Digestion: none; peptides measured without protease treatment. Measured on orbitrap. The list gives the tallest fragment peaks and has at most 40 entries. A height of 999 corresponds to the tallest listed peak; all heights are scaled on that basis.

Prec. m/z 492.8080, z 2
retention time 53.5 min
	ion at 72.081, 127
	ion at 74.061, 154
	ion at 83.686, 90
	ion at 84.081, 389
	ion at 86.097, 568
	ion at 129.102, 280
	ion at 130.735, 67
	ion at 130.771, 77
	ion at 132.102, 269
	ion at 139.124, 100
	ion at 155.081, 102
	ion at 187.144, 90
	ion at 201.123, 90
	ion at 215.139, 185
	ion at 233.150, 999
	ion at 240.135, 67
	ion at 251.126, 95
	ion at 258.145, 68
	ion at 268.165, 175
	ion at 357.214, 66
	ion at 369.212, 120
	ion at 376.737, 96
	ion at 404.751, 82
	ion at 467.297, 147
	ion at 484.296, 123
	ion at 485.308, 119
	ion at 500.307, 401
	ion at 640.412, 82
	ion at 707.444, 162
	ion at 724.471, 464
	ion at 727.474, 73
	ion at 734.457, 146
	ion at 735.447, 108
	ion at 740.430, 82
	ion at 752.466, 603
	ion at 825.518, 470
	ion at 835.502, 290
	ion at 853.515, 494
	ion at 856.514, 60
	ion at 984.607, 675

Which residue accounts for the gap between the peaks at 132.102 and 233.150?
The observed gap, 101.048, agrees with the residue mass of threonine (T), 101.048.

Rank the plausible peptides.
{"KEKVPGITI": "confident, 99%"}

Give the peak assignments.
y1 = 132.102, y2 = 233.150, y5 = 500.307, y7 = 727.474, y8 = 856.514, b2 = 258.145, b4 = 485.308, b7 = 752.466, b7++ = 376.737, b8 = 853.515, y2-H2O = 215.139, b2-H2O = 240.135, b3-NH3 = 369.212, b4-H2O = 467.297, b7-H2O = 734.457, b7-NH3 = 735.447, b8-H2O = 835.502, a7 = 724.471, a8 = 825.518, precursor-NH3++ = 484.296, precursor = 984.607, int PG = 155.081, int PGI = 268.165, int EKV = 357.214, imm V = 72.081, imm T = 74.061, imm K-NH3 = 84.081, imm L/I = 86.097

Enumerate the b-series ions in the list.
b2, b4, b7 and b8.

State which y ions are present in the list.
y1, y2, y5, y7 and y8.

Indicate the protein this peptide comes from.
Threonylcarbamoyladenosine tRNA methylthiotransferase (CDKAL1, Q5VV42), residues 350 to 358.